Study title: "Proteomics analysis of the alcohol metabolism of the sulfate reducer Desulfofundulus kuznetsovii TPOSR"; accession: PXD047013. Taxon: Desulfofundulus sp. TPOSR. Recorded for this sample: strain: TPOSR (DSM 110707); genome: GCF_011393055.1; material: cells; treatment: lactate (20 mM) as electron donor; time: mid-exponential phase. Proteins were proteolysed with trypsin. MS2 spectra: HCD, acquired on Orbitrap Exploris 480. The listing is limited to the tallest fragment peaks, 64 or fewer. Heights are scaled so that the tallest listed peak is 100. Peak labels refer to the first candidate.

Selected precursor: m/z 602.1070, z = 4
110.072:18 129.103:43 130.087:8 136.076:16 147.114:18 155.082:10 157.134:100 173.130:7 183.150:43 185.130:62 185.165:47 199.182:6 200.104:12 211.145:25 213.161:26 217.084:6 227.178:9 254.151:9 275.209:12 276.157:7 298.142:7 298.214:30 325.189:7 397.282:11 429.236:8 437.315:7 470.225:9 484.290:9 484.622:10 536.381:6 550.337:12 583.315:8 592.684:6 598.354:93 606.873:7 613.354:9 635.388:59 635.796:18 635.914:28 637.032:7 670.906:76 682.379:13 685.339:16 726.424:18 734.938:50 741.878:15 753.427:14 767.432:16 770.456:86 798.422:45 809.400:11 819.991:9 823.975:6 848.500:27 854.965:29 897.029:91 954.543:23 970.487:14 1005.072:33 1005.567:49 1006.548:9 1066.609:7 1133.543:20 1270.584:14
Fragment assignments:
147.11 y1 +K
275.21 y2 +K
550.34 y10^2+
606.87 y11^2+ +I
635.39 y12^2+ +G
670.91 y13^2+ +A
734.94 y14^2+ +Q
770.46 y15^2+ +A
819.99 y16^2+ +V
848.50 y17^2+ +G
897.03 y18^2+ +P
598.35 y18^3+
954.54 y19^2+ +D
1005.07 y20^2+ +T
185.13 b2 +AI
298.21 b3 +I
397.28 b4 +V
613.35 b6 +TD
767.43 b8 +PG
129.10 y1-18
130.09 y1-17
726.42 y14-17^2+
157.13 a2
155.08 internal PG
185.17 internal IV-28
199.18 internal II-28
200.10 internal AQ
213.16 internal IV
217.08 internal TD
227.18 internal II
254.15 internal PGV
325.19 internal PGVA
429.24 internal IVTD
1005.57 y20^2+ 13C
Proposed sequence: AIIVTDPGVAQAGIADRVAQALKK (prob. 99%)
Theoretical neutral mass: 2404.3802 Da; Error: +7.8 ppm; Matched intensity: 71%; Bond coverage: 15 of 23; Neutral mass: 2404.399 Da